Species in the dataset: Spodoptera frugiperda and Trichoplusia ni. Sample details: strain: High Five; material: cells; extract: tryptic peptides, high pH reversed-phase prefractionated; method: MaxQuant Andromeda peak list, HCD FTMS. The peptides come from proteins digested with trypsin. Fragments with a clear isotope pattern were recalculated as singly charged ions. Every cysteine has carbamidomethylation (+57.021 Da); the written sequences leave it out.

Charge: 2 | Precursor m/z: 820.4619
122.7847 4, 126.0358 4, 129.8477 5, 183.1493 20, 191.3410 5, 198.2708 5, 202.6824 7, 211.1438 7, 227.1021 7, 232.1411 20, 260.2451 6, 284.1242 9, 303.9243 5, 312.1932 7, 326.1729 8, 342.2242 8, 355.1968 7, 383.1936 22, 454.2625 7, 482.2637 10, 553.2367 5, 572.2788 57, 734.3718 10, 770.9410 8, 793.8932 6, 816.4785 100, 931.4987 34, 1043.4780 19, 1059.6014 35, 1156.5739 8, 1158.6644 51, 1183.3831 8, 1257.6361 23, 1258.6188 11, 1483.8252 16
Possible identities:
* VGPEVVKDPAFLVNR, probability 0.99
Elemental formula: C75H122N20O21 | Theoretical neutral mass: 1638.9093 Da | Matched intensity: 55% | Bond coverage: 7 of 14 | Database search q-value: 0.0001 | Residues whose order the peaks leave open: P3-E4, P9-R15
Assignments:
227.1021 → int. PE
284.1242 → int. GPE
326.1729 → int. PEV
355.1968 → a4
383.1936 → b4
482.2637 → b5
770.9410 → y14^2
816.4785 → y7
931.4987 → y8
1059.6014 → y9
1158.6644 → y10
1483.8252 → y13